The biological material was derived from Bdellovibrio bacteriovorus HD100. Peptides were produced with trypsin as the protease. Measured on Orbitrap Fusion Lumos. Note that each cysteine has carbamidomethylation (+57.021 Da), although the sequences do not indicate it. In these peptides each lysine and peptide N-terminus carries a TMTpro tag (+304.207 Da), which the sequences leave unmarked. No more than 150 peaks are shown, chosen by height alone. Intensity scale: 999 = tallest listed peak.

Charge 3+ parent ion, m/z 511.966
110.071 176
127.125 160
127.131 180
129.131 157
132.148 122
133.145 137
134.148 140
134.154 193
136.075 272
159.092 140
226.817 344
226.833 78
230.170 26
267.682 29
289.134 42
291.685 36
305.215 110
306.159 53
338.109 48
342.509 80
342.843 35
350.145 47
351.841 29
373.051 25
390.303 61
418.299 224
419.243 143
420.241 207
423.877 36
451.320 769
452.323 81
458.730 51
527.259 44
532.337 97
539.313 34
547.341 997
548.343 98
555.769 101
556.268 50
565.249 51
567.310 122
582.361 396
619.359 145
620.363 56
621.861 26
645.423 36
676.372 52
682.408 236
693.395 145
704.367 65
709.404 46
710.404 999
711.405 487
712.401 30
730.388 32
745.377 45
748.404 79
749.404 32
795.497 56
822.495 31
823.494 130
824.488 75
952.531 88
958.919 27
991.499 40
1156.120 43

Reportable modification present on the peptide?
None.

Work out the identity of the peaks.
y(1) 451.32
y(2) 582.36
y(2)++ 291.69
b(1) 418.30
b(2) 547.34
b(3) 710.40
b(4) 823.49
b(5) 952.53
y(3)-H2O 693.40
a(1) 390.30
a(3) 682.41
a(4) 795.50
immonium Y 136.08
intact tag 305.22
reporter ion 127.13
reporter ion 127.13
reporter ion 129.13
reporter ion 132.15
reporter ion 133.15
reporter ion 134.15
reporter ion 134.15
y(1) isotope 452.32
b(2) isotope 548.34
b(3) isotope 711.41

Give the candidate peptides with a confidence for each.
LEYIEMK
Confidence in the match: 98%
Likely co-fragmented peptide: DFHPDHGWESLLMR, 4+, precursor 511.76. Ions: y(2) 306.16, y(3) 419.24, b(2) 567.31, y(5) 619.36, b(3) 704.37, y(6) 748.40, y(8) 991.50